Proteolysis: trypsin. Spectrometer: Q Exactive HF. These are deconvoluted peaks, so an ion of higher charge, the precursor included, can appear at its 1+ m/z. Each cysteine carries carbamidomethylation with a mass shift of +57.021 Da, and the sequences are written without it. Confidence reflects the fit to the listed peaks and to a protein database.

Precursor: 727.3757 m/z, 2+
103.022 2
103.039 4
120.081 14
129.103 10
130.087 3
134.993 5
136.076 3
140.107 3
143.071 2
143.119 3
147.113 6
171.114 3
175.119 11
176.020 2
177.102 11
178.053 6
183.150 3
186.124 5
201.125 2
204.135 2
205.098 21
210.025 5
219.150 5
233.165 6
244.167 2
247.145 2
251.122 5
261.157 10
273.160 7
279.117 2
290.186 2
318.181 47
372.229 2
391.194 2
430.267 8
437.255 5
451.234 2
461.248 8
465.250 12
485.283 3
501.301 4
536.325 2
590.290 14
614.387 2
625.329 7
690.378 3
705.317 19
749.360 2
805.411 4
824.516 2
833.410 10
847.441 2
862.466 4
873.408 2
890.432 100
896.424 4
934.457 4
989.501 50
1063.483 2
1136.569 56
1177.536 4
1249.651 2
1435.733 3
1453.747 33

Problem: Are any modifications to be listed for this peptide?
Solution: Modifications to report: none.

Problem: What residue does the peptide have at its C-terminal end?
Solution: Arginine, symbol R.

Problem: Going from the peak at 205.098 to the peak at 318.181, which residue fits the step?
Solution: The match is leucine or isoleucine (L/I): gap 113.083, residue mass 113.084.

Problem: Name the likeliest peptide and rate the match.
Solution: {"GFIFVGKDETGQR": "very strong, 99%"}

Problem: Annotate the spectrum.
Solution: immonium F at 120.081; y1 at 175.119; a2 at 177.102; GK internal at 186.124; b2 at 205.098; FV-CO internal at 219.150; FI-CO internal at 233.165; FV internal at 247.145; FI internal at 261.157; a3 at 290.186; b3 at 318.181; a4 at 437.255; y4 at 461.248; b4 at 465.250; y5 at 590.290; y11(2+) at 625.329; y6 at 705.317; y7 at 833.410; b8-NH3 at 847.441; y8-NH3 at 873.408; y8 at 890.432; y9 at 989.501; y10 at 1136.569; y11 at 1249.651; prec at 1453.747

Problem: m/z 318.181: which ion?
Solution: The peak at m/z 318.181 belongs to b3, i.e. the first 3 residues (GFI), charge 1+.